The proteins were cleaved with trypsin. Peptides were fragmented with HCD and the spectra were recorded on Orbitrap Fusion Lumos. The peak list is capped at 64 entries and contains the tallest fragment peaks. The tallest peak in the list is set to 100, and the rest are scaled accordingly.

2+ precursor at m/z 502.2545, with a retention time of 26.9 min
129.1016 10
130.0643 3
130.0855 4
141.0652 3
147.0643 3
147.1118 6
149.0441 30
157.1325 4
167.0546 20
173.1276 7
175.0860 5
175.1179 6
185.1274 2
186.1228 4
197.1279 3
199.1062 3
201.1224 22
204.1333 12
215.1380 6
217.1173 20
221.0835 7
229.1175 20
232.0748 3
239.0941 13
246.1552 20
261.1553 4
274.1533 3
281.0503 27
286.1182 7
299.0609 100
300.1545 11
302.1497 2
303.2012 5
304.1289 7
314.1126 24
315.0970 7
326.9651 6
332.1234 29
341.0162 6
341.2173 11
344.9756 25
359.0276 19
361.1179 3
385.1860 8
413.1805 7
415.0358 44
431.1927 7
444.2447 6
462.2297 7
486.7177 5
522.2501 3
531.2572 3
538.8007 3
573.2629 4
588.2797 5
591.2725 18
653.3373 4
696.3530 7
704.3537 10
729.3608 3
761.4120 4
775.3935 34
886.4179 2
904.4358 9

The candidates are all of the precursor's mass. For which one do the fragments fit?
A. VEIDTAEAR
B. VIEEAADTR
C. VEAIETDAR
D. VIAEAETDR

C, peptide VEAIETDAR. Tally of matched b and y ions: 5 for A, 3 for B, 9 for C and 3 for D.

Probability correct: 0.99
Fragment matches:
mz,ion
175.1179,y1
201.1224,a2
229.1175,b2
246.1552,y2
300.1545,b3
462.2297,y4
573.2629,y5-H2O
591.2725,y5
704.3537,y6
775.3935,y7
886.4179,y8-H2O
904.4358,y8